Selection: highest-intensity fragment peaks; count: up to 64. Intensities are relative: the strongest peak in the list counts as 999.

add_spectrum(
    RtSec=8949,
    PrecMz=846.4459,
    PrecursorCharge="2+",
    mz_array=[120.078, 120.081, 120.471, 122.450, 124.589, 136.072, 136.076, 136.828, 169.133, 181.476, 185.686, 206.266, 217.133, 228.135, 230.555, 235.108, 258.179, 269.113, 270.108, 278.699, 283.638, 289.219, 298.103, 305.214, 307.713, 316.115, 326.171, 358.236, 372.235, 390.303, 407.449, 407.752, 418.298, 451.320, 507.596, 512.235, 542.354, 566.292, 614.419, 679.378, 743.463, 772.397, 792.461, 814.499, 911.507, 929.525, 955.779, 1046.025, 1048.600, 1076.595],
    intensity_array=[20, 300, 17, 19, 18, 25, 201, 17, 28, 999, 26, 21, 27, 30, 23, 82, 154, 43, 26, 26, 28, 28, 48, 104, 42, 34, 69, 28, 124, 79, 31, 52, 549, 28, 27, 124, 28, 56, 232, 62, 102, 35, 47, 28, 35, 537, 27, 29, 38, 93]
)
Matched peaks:
- y2, 269.113
- b1, 418.298
- b3, 614.419
- b4, 743.463
- b5, 814.499
- b6, 929.525
- b7, 1076.595
- b6-H2O, 911.507
- a1, 390.303
- a7, 1048.600
- int(YA), 235.108
- int(EAD-H2O), 298.103
- int(EAD), 316.115
- int(PVE), 326.171
- int(PVEAD), 512.235
- imm. F, 120.081
- imm. Y, 136.076
- whole tag, 305.214
Interpretation: (tmtpro)-IPVEADFLYAYS
Assignment confidence: almost certain, 99%
Formula: C75[13C]7H119N13[15N]2O23
Monoisotopic mass: 1690.8779 Da
Mass error: -0.4 ppm
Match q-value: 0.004
Residues whose order the peaks leave open: P2-V3, L8-A10, Y11-S12

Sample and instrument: The study covers Homo sapiens and Mus musculus. Sample details: run type: fraction series; material: hippocampus; tmt channels: wild type and Crbn knockout mice (4 each); fraction: 4. Peptides were generated by digestion with trypsin. Fragment spectra were generated by HCD and measured on Orbitrap Eclipse.